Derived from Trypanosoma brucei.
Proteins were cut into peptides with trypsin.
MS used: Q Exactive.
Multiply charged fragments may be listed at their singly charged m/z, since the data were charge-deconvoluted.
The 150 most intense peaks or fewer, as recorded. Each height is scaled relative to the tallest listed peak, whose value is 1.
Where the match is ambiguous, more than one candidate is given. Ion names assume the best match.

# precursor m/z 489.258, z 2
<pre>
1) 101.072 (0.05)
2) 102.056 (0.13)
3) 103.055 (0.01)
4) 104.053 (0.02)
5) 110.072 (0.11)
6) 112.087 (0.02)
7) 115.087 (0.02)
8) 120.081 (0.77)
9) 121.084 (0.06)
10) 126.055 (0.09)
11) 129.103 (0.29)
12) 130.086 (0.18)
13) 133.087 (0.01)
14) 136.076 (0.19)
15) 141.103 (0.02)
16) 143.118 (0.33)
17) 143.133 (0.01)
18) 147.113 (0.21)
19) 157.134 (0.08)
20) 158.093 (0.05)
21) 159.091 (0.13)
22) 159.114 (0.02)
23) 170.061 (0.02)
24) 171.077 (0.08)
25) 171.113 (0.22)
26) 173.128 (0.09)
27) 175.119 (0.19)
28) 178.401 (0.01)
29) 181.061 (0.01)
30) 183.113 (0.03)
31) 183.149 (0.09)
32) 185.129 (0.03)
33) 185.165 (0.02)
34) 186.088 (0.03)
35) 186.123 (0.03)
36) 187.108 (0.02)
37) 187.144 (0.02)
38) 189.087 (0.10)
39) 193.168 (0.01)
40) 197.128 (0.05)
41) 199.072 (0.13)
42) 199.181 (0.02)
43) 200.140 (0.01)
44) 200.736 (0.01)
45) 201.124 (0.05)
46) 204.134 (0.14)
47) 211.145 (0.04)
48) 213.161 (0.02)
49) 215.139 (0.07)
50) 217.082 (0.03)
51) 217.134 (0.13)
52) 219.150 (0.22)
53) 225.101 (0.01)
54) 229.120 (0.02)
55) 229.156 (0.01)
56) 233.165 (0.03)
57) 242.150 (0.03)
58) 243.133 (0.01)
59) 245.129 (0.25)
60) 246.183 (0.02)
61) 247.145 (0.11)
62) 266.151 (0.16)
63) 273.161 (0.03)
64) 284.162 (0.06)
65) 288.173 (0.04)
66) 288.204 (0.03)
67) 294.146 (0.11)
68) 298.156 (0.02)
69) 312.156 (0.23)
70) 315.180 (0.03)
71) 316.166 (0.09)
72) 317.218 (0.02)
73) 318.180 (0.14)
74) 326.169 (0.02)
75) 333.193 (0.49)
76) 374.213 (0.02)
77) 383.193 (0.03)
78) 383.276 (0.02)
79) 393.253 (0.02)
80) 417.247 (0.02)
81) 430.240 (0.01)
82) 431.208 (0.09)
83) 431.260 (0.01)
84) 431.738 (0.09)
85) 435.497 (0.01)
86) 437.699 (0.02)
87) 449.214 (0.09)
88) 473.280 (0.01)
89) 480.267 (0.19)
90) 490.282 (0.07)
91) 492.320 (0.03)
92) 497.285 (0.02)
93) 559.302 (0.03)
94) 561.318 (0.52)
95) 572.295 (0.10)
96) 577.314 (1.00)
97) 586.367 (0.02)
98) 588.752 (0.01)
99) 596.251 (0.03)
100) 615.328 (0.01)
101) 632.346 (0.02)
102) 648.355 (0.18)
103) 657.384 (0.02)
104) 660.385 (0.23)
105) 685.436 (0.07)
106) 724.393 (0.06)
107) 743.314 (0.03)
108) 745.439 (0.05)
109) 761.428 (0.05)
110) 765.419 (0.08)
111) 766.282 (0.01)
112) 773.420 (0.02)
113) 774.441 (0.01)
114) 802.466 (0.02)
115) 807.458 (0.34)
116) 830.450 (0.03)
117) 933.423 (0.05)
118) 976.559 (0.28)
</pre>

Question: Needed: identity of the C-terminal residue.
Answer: Lysine, K.

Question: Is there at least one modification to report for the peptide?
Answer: No.

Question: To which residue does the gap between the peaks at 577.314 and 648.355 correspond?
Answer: Gap 71.041: alanine (A), residue mass 71.037.

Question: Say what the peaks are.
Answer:
147.113  y1 +K
333.193  y2 +W
577.314  y4 +PF
648.355  y5 +A
761.428  y6 +L
217.082  b2 +ES
129.103  y1-H2O
130.086  y1-NH3
315.180  y2-H2O
316.166  y2-NH3
559.302  y4-H2O
830.450  y7-H2O
199.072  b2-H2O
312.156  b3-H2O
383.193  b4-H2O
102.056  a1
189.087  a2
431.208  PFW internal
120.081  imm(F)
159.091  imm(W)
121.084  imm(F) M+1

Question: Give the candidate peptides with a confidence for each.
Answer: ESLAPFWK (confidence 99%)

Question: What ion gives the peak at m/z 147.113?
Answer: At m/z 147.113 the ion is y1, which denotes the last residue (K), charge 1+.